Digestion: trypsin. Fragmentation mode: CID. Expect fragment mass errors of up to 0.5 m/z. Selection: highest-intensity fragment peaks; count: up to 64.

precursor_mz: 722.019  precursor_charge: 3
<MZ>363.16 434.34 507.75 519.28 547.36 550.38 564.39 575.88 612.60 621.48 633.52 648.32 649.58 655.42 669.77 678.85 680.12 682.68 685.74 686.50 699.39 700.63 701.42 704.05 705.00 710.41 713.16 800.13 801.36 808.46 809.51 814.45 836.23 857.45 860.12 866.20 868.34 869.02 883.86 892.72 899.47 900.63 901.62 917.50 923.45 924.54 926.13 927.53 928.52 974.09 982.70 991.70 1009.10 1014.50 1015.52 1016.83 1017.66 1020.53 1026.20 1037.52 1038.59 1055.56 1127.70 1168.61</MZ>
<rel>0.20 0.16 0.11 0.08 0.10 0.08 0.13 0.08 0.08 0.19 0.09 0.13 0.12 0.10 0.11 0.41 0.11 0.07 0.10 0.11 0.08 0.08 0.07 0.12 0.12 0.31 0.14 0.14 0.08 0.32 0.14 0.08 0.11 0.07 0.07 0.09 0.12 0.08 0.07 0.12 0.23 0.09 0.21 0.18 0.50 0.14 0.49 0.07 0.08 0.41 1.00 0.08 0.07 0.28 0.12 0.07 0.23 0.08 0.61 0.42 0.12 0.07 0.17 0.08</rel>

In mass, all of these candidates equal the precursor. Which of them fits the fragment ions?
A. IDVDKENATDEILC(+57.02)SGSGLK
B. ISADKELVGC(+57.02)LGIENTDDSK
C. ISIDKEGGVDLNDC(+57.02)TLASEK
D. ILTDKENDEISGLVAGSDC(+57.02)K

C (ISIDKEGGVDLNDC(+57.02)TLASEK). Matching b and y ions: 6 for A, 7 for B, 27 for C and 5 for D.

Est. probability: 0.99
Fragment annotation: [(363.16, "y3"), (434.34, "y4"), (547.36, "y5"), (648.32, "y6"), (808.46, "y7"), (923.45, "y8"), (1037.52, "y9"), (519.28, "y9^2+"), (575.88, "y10^2+"), (633.52, "y11^2+"), (682.68, "y12^2+"), (868.34, "y16^2+"), (926.13, "y17^2+"), (982.70, "y18^2+"), (1026.20, "y19^2+"), (686.50, "b6"), (899.47, "b9"), (1014.50, "b10"), (507.75, "b10^2+"), (1127.70, "b11"), (564.39, "b11^2+"), (621.48, "b12^2+"), (678.85, "b13^2+"), (866.20, "b16^2+"), (901.62, "b17^2+"), (1020.53, "y9-NH3"), (900.63, "b9 13C"), (924.54, "y8 13C"), (1015.52, "b10 13C"), (1038.59, "y9 13C")]